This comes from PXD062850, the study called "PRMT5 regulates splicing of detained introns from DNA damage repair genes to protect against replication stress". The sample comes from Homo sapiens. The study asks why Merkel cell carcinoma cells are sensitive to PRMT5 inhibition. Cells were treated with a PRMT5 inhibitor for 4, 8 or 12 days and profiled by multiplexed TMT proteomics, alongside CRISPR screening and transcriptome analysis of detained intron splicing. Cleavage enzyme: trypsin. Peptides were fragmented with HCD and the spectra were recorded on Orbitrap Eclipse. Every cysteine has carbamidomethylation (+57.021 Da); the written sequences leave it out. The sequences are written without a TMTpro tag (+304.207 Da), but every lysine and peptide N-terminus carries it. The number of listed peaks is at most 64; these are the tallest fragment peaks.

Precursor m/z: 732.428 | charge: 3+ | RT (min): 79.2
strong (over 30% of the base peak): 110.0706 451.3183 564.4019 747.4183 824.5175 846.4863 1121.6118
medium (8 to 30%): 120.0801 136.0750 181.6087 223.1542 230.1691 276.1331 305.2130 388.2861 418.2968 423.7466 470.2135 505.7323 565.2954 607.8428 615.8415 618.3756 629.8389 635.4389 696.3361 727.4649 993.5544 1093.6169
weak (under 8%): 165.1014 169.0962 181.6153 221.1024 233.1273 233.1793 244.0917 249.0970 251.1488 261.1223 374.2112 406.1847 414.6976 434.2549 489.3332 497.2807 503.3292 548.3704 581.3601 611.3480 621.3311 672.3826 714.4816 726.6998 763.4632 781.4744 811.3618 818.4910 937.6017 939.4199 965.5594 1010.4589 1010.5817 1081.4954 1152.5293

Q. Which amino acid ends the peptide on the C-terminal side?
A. Lysine (K).

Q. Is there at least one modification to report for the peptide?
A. None to report.

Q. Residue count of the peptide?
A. The peptide is 13 residues long.

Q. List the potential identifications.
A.
- LAEEVFQHIPYIK (0.99)

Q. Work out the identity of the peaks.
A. 824.5175: y4 | 451.3183: y1 | 846.4863: b5 | 1121.6118: b7 | 564.4019: y2 | 110.0706: Imm-H | 747.4183: b4 | 993.5544: b6 | 629.8389: b8(2+) | 120.0801: Imm-F | 418.2968: b1 | 305.2130: whole tag | 136.0750: Imm-Y | 618.3756: b3 | 727.4649: y3 | 276.1331: int FQ | 223.1542: int HI-CO | 1093.6169: a7 | 489.3332: b2 | 937.6017: y5 | 251.1488: int HI | 261.1223: int PY | 621.3311: b8-NH3(2+) | 818.4910: a5 | 233.1273: int PY-CO | 965.5594: a6

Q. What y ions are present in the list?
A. y1, y2, y3, y4 and y5.

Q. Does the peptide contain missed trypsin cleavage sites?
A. None were missed.